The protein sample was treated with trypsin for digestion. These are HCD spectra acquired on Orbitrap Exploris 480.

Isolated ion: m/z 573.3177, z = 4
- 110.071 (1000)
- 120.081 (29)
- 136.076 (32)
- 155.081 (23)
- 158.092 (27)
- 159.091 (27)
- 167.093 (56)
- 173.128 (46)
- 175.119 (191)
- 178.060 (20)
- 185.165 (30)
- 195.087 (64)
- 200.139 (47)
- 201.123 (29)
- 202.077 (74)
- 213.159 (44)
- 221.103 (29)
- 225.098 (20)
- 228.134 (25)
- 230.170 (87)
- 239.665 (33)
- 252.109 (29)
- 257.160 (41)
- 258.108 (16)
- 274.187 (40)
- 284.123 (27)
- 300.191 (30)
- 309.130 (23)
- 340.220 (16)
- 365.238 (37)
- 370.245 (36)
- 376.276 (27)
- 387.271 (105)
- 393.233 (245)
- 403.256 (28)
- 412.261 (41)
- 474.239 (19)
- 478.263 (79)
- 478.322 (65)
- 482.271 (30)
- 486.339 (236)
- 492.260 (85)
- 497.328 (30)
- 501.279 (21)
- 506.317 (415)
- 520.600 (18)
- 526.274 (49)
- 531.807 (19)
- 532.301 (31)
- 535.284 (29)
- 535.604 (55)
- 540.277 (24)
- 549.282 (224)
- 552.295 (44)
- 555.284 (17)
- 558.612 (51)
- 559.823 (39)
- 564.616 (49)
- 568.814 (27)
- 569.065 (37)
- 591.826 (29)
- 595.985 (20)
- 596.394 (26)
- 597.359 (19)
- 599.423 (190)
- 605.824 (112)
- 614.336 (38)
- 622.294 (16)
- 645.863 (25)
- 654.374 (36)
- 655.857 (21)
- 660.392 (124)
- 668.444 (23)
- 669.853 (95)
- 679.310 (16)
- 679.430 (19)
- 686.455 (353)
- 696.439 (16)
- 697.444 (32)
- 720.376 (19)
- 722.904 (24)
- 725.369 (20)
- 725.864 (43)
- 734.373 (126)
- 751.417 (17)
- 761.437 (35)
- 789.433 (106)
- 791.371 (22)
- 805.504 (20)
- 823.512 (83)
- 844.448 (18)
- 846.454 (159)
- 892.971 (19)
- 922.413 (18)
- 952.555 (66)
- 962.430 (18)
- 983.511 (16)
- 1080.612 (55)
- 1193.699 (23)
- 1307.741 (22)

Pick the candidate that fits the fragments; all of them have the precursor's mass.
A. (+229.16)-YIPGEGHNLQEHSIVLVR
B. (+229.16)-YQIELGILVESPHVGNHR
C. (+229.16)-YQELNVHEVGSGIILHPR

A

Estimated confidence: high, 99%
Fragment assignments:
- 110.07: Imm-H
- 136.08: Imm-Y
- 155.08: internal PG
- 158.09: y_1-NH3
- 167.09: internal GH-CO
- 173.13: internal SI-CO
- 175.12: y_1
- 185.17: internal IV-CO
- 195.09: internal GH
- 200.14: internal NL-CO
- 201.12: internal SI
- 213.16: internal IV
- 225.10: internal HS
- 228.13: internal NL
- 230.17: cleaved tag
- 252.11: internal HN
- 257.16: y_2-NH3
- 258.11: internal QE
- 274.19: y_2
- 284.12: internal PGE
- 300.19: internal SIV
- 309.13: internal GHN
- 365.24: a_1
- 370.25: y_3-NH3
- 387.27: y_3
- 393.23: b_1
- 403.26: y_7-H2O²⁺
- 412.26: y_7²⁺
- 478.32: a_2
- 482.27: y_12³⁺
- 486.34: y_4
- 492.26: b_7²⁺
- 501.28: y_13³⁺
- 506.32: b_2
- 531.81: y_9-H2O²⁺
- 532.30: y_9-NH3²⁺
- 535.60: b_12³⁺
- 540.28: b_8-H2O²⁺
- 549.28: b_8²⁺
- 564.62: b_13³⁺
- 568.81: parent-H2O⁴⁺
- 569.07: parent-NH3⁴⁺
- 599.42: y_5
- 605.82: b_9²⁺
- 645.86: y_11-NH3²⁺
- 654.37: y_11²⁺
- 660.39: b_4
- 668.44: y_6-H2O
- 669.85: b_10²⁺
- 686.46: y_6
- 722.90: y_12²⁺
- 725.37: b_11-H2O²⁺
- 725.86: b_11-NH3²⁺
- 734.37: b_11²⁺
- 751.42: y_13²⁺
- 761.44: a_5
- 789.43: b_5
- 805.50: y_7-H2O
- 823.51: y_7
- 844.45: y_15²⁺
- 846.45: b_6
- 892.97: y_16²⁺
- 952.56: y_8
- 983.51: b_7
- 1080.61: y_9
- 1193.70: y_10
- 1307.74: y_11